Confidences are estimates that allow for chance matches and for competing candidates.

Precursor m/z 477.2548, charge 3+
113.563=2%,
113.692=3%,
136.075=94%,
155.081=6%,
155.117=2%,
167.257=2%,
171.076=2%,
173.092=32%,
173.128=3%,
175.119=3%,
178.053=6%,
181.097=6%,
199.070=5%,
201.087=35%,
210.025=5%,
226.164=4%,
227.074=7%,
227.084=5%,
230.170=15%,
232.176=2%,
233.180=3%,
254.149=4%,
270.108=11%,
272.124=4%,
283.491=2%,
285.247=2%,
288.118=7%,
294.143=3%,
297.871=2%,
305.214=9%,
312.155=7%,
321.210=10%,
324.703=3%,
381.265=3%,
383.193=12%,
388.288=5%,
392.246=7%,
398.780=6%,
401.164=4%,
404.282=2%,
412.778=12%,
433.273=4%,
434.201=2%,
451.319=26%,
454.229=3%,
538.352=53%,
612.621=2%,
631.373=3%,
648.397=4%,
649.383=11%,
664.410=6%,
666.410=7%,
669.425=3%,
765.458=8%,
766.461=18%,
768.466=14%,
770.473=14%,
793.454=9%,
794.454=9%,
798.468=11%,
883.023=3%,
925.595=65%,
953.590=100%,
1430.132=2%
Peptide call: AEAESLYQSK[+304.2071]
Confidence in the match: 99%
Modifications: a TMTpro tag on K10
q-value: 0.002
Protein's organism: Homo sapiens
Order taken from the database: A1-E2, S5-Y7
Labelled peaks: 136.08 (imm(Y)); 538.35 (y2); 201.09 (b2); 173.09 (a2); 451.32 (y1); 270.11 (int(AES-H2O)); 649.38 (y3-NH3); 305.21 (tag ion); 666.41 (y3); 288.12 (int(AES)); 648.40 (y3-H2O); 401.16 (b4); 226.16 (y1++); 272.12 (b3); 324.70 (y3-H2O++)

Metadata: This one is from Rattus norvegicus. Photo-proximity labeling with antibody-conjugated flavin photocatalysts was used in live primary rat neurons to biotinylate and recover proteins near the GluA1 subunit of AMPA receptors. Enriched proteins were quantified by TMT multiplexed proteomics to find interactors, leading to a calcium sensor involved in homeostatic plasticity. Proteolytic enzyme: trypsin. Acquired on Orbitrap Exploris 480. Peaks come from MaxQuant's processed lists, in which most multiply charged fragments are given as 1+.